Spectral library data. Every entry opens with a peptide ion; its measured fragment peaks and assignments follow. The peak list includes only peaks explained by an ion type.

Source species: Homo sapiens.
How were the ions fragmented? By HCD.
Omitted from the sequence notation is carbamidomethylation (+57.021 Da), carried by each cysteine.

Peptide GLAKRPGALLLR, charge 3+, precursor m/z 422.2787
112.09 → 3.5 [imm R-NH3]
129.07 → 1.7 [internal GA]
143.12 → 81.5 [a_2]
155.08 → 2.5 [internal PG]
157.11 → 1.9 [y_1-H2O]
157.13 → 8.9 [internal LA-CO]
158.09 → 2.8 [y_1-NH3]
171.11 → 18.3 [b_2]
175.12 → 23.2 [y_1]
185.13 → 3.7 [internal LA]
200.14 → 3.6 [internal AK]
226.12 → 1.6 [internal PGA]
271.18 → 2.5 [y_2-NH3]
285.20 → 1.9 [internal KR]
288.20 → 3.5 [y_2]
356.24 → 4.7 [internal AKR]
365.58 → 3.8 [y_10+++]
401.29 → 4.8 [y_3]
403.27 → 3.1 [y_11+++]
439.78 → 1.8 [y_8-NH3++]
448.29 → 7.9 [y_8++]
503.83 → 2.9 [y_9-NH3++]
512.34 → 27.6 [y_9++]
514.37 → 2.3 [y_4]
539.35 → 6.0 [y_10-NH3++]
547.86 → 100.0 [y_10++]
642.43 → 2.1 [y_6]
739.48 → 18.8 [y_7]
878.55 → 2.0 [y_8-NH3]
Chance of being right: 0.99

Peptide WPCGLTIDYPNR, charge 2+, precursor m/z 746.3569
133.04 → 9.1 [imm C(cam)]
136.08 → 5.5 [imm Y]
159.09 → 41.6 [imm W]
175.12 → 14.4 [y_1]
187.14 → 17.6 [internal LT-CO]
215.14 → 7.3 [internal LT]
218.06 → 8.6 [internal CG]
230.10 → 11.3 [internal PC-CO]
256.14 → 13.7 [a_2]
258.09 → 19.6 [internal PC]
272.13 → 2.9 [y_2-NH3]
284.14 → 10.0 [b_2]
315.11 → 13.1 [internal PCG]
331.14 → 6.9 [internal CGL]
369.19 → 11.5 [y_3-NH3]
386.21 → 27.9 [y_3]
428.20 → 10.1 [internal PCGL]
444.17 → 12.0 [b_3]
532.25 → 4.6 [y_4-NH3]
549.28 → 100.0 [y_4]
653.32 → 27.5 [y_11++]
664.30 → 31.9 [y_5]
737.84 → 5.4 [precursor-NH3++]
777.39 → 22.2 [y_6]
878.44 → 45.8 [y_7]
991.52 → 15.6 [y_8]
1048.54 → 45.8 [y_9]
1208.57 → 41.1 [y_10]
1305.63 → 25.2 [y_11]
Chance of being right: 0.99